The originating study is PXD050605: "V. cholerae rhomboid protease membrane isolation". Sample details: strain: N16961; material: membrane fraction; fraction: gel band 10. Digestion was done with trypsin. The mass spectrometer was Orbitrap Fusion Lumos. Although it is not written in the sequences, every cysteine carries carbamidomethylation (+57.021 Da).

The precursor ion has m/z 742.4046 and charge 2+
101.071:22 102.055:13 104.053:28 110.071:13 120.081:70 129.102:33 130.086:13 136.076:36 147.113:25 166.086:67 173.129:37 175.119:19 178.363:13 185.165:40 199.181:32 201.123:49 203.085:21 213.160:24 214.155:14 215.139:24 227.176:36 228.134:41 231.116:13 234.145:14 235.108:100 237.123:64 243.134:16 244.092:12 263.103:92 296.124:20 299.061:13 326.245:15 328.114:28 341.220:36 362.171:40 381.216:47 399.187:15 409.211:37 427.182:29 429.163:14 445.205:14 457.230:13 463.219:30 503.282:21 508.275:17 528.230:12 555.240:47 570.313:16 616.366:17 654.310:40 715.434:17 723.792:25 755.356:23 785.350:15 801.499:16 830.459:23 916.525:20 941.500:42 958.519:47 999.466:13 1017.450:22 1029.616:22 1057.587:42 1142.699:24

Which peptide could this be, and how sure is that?
EPSLVQDVLDQLK
ID confidence: firm, 99%
Runners-up: -

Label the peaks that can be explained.
101.071 (imm(Q)); 102.055 (a1); 129.102 (y1-18); 130.086 (y1-17); 147.113 (y1); 296.124 (b3-18); 409.211 (b4-18); 503.282 (y4); 508.275 (b5-18); 616.366 (y5); 715.434 (y6); 830.459 (y7); 941.500 (y8-17); 958.519 (y8); 1057.587 (y9)

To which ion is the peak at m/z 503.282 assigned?
m/z 503.282 is assigned as y4, that is, the last 4 residues (DQLK), charge 1+.

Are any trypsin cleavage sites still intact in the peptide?
Count: 0.

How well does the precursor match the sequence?
Computed m/z 742.4038, giving +1.1 ppm error.

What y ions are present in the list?
y1, y4, y5, y6, y7, y8 and y9.